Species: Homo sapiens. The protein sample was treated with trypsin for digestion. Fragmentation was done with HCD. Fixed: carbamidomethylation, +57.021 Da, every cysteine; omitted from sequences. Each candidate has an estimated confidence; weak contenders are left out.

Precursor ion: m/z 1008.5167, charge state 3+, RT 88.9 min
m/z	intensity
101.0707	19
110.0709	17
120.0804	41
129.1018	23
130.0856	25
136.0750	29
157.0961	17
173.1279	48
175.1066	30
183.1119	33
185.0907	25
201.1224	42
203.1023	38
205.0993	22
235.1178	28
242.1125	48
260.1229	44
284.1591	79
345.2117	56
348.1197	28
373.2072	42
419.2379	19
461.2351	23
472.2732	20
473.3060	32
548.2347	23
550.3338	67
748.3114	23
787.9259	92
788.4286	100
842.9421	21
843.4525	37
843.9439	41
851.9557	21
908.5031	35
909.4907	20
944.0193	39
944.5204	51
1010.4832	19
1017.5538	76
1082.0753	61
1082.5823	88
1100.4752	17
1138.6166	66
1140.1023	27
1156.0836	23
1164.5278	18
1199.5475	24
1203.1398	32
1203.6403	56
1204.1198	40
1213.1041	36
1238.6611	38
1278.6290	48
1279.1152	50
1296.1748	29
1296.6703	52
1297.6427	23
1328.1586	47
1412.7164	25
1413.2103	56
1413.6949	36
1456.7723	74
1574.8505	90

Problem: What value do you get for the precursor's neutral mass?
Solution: The value is 3022.528 Da, the product of (m/z − 1.00728) and 3.

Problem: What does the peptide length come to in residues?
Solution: 27 amino acid residues.

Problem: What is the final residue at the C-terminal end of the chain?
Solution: K, lysine.

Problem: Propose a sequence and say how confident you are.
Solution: VTTMDAELEFAIQPNTTGKQLFDQVVK [99%]

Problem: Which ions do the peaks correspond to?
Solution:
mz,ion
101.0707,Imm-Q
120.0804,Imm-F
129.1018,y1-18
130.0856,y1-17
173.1279,y3(2+)
183.1119,b2-18
201.1224,b2
242.1125,int. TTG-18
260.1229,int. TTG
284.1591,b3-18
348.1197,int. TMD
461.2351,int. LEFA
473.3060,y4
548.2347,b5
748.3114,b7
787.9259,y14(2+)
788.4286,y14(2+) iso1
842.9421,y15-18(2+)
843.4525,y15-17(2+)
851.9557,y15(2+)
908.5031,y16(2+)
944.0193,y17(2+)
944.5204,y17(2+) iso1
1017.5538,y18(2+)
1082.0753,y19(2+)
1082.5823,y19(2+) iso1
1138.6166,y20(2+)
1203.1398,y21(2+)
1203.6403,y21(2+) iso1
1238.6611,y22(2+)
1296.1748,y23(2+)
1296.6703,y23(2+) iso1
1574.8505,y14

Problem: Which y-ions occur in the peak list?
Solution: y3, y4, y14, y15, y16, y17, y18, y19, y20, y21, y22 and y23.

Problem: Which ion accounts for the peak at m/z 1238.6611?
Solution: mz=1238.6611; ion=y22(2+); description=the last 22 residues (AELEFAIQPNTTGKQLFDQVVK), charge 2+

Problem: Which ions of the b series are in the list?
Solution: b2, b5 and b7.

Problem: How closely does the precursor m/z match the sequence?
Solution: Since the calculated m/z is 1008.5180, the error works out to -1.3 ppm.